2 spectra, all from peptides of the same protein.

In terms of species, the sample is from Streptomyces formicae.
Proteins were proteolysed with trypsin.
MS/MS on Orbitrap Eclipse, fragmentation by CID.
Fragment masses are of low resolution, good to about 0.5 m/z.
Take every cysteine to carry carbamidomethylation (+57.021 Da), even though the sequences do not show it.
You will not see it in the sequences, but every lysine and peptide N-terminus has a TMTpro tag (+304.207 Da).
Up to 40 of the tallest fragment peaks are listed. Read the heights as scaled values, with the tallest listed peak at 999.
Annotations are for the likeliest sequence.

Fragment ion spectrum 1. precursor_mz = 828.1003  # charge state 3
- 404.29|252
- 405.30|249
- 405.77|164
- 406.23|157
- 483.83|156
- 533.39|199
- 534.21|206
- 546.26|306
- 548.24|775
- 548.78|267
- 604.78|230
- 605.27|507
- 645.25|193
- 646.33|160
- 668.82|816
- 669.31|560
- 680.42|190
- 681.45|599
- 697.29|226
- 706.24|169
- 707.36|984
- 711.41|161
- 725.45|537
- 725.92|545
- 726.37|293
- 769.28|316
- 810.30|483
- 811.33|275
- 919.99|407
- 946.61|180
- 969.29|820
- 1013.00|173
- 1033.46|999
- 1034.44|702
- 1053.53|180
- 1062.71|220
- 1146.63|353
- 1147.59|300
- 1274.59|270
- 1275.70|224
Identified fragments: 405.77 = b5++; 483.83 = b7++; 546.26 = y5+; 548.24 = b8++; 605.27 = b9++; 645.25 = y6+; 668.82 = b10++; 681.45 = b4+; 725.45 = b11++; 769.28 = b12++; 810.30 = b5+; 811.33 = b5+ 13C; 946.61 = y9+; 969.29 = b16++; 1013.00 = b17++; 1033.46 = y10+; 1034.44 = y10+ 13C; 1146.63 = y11+; 1147.59 = y11+ 13C; 1274.59 = y12+; 1275.70 = y12+ 13C
Hits:
- APHAEVGEIQISDADVSVQGR	0.99

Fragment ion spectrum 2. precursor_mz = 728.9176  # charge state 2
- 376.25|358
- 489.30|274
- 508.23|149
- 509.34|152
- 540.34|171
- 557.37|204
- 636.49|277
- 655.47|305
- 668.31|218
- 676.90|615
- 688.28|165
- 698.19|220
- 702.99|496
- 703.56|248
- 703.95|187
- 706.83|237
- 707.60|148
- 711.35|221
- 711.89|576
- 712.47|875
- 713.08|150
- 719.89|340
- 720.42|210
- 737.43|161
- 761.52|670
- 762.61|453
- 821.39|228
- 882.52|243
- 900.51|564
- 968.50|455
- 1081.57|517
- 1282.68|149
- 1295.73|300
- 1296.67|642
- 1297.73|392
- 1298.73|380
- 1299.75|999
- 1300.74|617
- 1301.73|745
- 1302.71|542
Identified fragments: 376.25 = b1+; 489.30 = b2+; 540.34 = y4-NH3+; 557.37 = y4+; 636.49 = b3+; 719.89 = parent-H2O++; 720.42 = y5+; 737.43 = b4+; 821.39 = y6+; 882.52 = b5-H2O+; 900.51 = b5+; 968.50 = y7+; 1081.57 = y8+; 1282.68 = b8+
Hits:
- AIFTYPWVR	0.99

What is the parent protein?
Transferase (KY5_1644c, A0A291Q4Z4).

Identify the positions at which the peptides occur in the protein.
APHAEVGEIQISDADVSVQGR (148-168), AIFTYPWVR (248-256).

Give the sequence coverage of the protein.
Coverage 10% (30/293 residues).